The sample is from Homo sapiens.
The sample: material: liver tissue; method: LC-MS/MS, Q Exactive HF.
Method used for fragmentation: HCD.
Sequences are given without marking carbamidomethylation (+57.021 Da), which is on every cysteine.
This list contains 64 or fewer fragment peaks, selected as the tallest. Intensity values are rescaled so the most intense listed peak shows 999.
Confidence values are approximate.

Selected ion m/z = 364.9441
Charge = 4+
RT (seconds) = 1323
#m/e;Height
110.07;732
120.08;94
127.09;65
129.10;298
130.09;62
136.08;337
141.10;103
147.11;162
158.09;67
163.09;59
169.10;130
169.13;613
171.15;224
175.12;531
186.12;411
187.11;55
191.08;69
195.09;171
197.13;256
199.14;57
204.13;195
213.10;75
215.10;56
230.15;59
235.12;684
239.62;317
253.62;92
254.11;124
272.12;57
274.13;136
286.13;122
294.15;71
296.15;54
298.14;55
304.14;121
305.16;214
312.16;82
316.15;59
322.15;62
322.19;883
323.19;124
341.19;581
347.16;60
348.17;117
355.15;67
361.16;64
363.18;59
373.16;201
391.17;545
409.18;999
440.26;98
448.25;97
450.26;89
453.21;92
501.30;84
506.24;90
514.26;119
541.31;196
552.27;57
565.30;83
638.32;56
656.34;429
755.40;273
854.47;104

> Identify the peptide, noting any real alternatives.
HPSSPPVVDTVHGK
ID confidence: 99%

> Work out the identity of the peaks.
imm H at 110.07, y1-H2O at 129.10, y1-NH3 at 130.09, y1 at 147.11, internal-PV-CO at 169.13, internal-VV-CO at 171.15, y2-H2O at 186.12, y2-NH3 at 187.11, internal-HG at 195.09, internal-PV at 197.13, internal-VV at 199.14, y2 at 204.13, internal-VD at 215.10, b2 at 235.12, b5^2+ at 253.62, internal-PSS-H2O at 254.11, internal-PSS at 272.12, internal-VDT-H2O at 298.14, b3-H2O at 304.14, internal-VDT at 316.15, b3 at 322.15, y3 at 341.19, b4-H2O at 391.17, b4 at 409.18, y4 at 440.26, internal-DTVH at 453.21, b5 at 506.24, y5 at 541.31, internal-PSSPPV at 565.30, y6-H2O at 638.32, y6 at 656.34, y7 at 755.40, y8 at 854.47

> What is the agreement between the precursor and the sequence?
Computed m/z 364.9440, giving +0.2 ppm error.

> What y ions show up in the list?
y1, y2, y3, y4, y5, y6, y7 and y8.

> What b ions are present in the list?
b2, b3, b4 and b5.